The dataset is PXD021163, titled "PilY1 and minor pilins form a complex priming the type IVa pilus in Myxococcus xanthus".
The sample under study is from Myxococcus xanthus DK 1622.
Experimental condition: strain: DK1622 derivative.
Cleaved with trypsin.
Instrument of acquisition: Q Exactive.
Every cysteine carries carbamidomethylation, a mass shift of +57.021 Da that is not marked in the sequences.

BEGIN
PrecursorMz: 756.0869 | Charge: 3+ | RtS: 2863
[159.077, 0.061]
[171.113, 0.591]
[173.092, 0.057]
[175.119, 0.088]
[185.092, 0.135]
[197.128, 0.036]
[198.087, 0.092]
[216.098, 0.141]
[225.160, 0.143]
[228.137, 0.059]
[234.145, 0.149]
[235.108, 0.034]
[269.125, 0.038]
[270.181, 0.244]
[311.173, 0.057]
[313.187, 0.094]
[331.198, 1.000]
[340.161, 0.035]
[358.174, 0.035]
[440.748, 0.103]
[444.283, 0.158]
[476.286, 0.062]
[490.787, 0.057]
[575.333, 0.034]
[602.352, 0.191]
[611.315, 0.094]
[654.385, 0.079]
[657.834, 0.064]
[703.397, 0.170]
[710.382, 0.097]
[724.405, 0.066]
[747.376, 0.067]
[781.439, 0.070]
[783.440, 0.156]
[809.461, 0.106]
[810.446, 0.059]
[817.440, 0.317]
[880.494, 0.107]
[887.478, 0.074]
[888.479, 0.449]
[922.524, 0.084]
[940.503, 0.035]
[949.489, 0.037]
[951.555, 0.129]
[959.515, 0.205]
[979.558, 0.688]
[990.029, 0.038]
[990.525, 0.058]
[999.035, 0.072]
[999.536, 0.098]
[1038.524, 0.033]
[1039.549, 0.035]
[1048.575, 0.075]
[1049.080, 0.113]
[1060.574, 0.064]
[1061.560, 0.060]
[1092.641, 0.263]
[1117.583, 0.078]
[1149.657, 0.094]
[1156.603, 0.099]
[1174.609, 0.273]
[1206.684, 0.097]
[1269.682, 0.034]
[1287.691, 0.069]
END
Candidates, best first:
1) VAVVEREPVLGGTAANTGTLPSK | 99%
Theoretical neutral mass: 2265.2329 Da | Explained intensity: 80% | Protein: Soluble pyridine nucleotide transhydrogenase (sthA, Q1D9P2) | Location: 29-51 | Organism: Myxococcus xanthus | Neutral mass: 2265.239 Da
Labelled peaks: 234.15 [y2]; 331.20 [y3]; 444.28 [y4]; 602.35 [y6]; 703.40 [y7]; 817.44 [y8]; 888.48 [y9]; 959.52 [y10]; 1060.57 [y11]; 1117.58 [y12]; 1174.61 [y13]; 1287.69 [y14]; 999.04 [y20++]; 1048.58 [y21++]; 171.11 [b2]; 270.18 [b3]; 783.44 [b7]; 880.49 [b8]; 440.75 [b8++]; 979.56 [b9]; 1092.64 [b10]; 1149.66 [b11]; 575.33 [b11++]; 1206.68 [b12]; 313.19 [y3-H2O]; 1156.60 [y13-H2O]; 1269.68 [y14-H2O]; 940.50 [y19-H2O++]; 990.03 [y20-H2O++]; 990.53 [y20-NH3++]; 159.08 [int GT]; 173.09 [int TA]; 185.09 [int PS]; 197.13 [int PV]; 198.09 [int NT-H2O]; 216.10 [int NT]; 228.14 [int LGG]; 358.17 [int TAAN]; 999.54 [y20++ M+1]; 1049.08 [y21++ M+1]